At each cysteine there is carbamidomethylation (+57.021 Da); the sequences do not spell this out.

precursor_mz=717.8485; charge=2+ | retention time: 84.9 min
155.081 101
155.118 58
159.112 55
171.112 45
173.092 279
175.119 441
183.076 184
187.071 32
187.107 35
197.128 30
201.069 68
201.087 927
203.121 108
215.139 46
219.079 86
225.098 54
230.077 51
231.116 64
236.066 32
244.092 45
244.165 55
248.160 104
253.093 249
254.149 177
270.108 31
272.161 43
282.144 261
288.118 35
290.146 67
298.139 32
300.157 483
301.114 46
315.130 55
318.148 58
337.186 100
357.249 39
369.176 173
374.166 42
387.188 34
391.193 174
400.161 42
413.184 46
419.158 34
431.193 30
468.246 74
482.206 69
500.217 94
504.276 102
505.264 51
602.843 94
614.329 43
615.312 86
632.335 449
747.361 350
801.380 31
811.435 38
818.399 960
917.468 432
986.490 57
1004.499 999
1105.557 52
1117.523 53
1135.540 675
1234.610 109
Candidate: EAVMSVADQITDR [0.99]
Mods: none
Precursor mass error: +0.3 ppm
Bond coverage: 11 of 12
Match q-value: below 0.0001
Taxon: Ruegeria pomeroyi
Neutral mass: 1433.682 Da
Ions assigned:
155.081 101 unknown
155.118 58 unknown
159.112 55 SV-28 internal
171.112 45 AV internal
173.092 279 a2
175.119 441 y1
183.076 184 b2-18
187.071 32 AD internal
187.107 35 SV internal
197.128 30 IT-18 internal
201.069 68 MS-18 internal
201.087 927 b2
203.121 108 VM-28 internal
215.139 46 IT internal
219.079 86 MS internal
225.098 54 unknown
230.077 51 unknown
231.116 64 VM internal
236.066 32 unknown
244.092 45 DQ internal
244.165 55 unknown
248.160 104 unknown
253.093 249 unknown
254.149 177 unknown
270.108 31 unknown
272.161 43 a3
282.144 261 b3-18
288.118 35 unknown
290.146 67 y2
298.139 32 unknown
300.157 483 b3
301.114 46 unknown
315.130 55 ADQ internal
318.148 58 VMS internal
337.186 100 unknown
357.249 39 unknown
369.176 173 unknown
374.166 42 y3-17
387.188 34 unknown
391.193 174 y3
400.161 42 unknown
413.184 46 b4-18
419.158 34 unknown
431.193 30 b4
468.246 74 unknown
482.206 69 unknown
500.217 94 b5-18
504.276 102 y4
505.264 51 unknown
602.843 94 unknown
614.329 43 y5-18
615.312 86 y5-17
632.335 449 y5
747.361 350 y6
801.380 31 unknown
811.435 38 unknown
818.399 960 y7
917.468 432 y8
986.490 57 y9-18
1004.499 999 y9
1105.557 52 unknown
1117.523 53 y10-18
1135.540 675 y10
1234.610 109 y11

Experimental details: Species in the dataset: Alteromonas macleodii and Ruegeria pomeroyi DSS-3. Recorded for this sample: strain: DSS-3; material: cells; medium: acetate. Protease: trypsin. Instrument used: Orbitrap Fusion.